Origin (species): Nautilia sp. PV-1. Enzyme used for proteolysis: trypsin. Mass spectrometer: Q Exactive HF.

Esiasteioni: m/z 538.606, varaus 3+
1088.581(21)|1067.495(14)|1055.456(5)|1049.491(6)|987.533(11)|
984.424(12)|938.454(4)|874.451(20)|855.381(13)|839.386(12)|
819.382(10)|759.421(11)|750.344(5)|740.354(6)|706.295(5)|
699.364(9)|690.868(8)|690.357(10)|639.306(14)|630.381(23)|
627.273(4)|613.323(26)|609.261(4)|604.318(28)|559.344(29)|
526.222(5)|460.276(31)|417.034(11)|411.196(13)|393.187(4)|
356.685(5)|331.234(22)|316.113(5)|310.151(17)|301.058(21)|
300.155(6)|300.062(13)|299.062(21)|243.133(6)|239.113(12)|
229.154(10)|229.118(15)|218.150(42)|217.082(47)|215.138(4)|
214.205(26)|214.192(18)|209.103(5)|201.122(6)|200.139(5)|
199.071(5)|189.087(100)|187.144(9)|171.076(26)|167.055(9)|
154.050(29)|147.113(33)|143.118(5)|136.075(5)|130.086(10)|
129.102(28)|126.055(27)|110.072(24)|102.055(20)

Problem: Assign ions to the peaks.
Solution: 147.113 = y1, 218.150 = y2, 331.234 = y3, 460.276 = y4, 559.344 = y5, 630.381 = y6, 759.421 = y7, 874.451 = y8, 987.533 = y9, 1088.581 = y10, 613.323 = y11 2+, 699.364 = y13 2+, 217.082 = b2, 526.222 = b5, 627.273 = b6, 740.354 = b7, 855.381 = b8, 984.424 = b9, 1055.456 = b10, 129.102 = y1-H2O, 130.086 = y1-NH3, 200.139 = y2-H2O, 201.122 = y2-NH3, 604.318 = y11-H2O 2+, 690.357 = y13-H2O 2+, 199.071 = b2-H2O, 609.261 = b6-H2O, 189.087 = a2, 187.144 = internal TL-CO, 209.103 = internal AH, 215.138 = internal TL, 229.118 = internal LD, 239.113 = internal HT, 243.133 = internal EI, 300.155 = internal EAV, 310.151 = internal TAH, 316.113 = internal DEA, 411.196 = internal TAHT, 102.055 = imm(E), 110.072 = imm(H)

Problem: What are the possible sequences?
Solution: SETAHTLDEAVEIAK, probability 0.99

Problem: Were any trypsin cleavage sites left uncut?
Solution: Zero.

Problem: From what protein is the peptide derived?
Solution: Carbamoyl phosphate synthase large chain (carB, B9L7I5, Nautilia profundicola), residues 144 to 158.

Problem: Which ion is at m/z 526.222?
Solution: The signal at m/z 526.222 corresponds to b5, namely the first 5 residues (SETAH), charge 1+.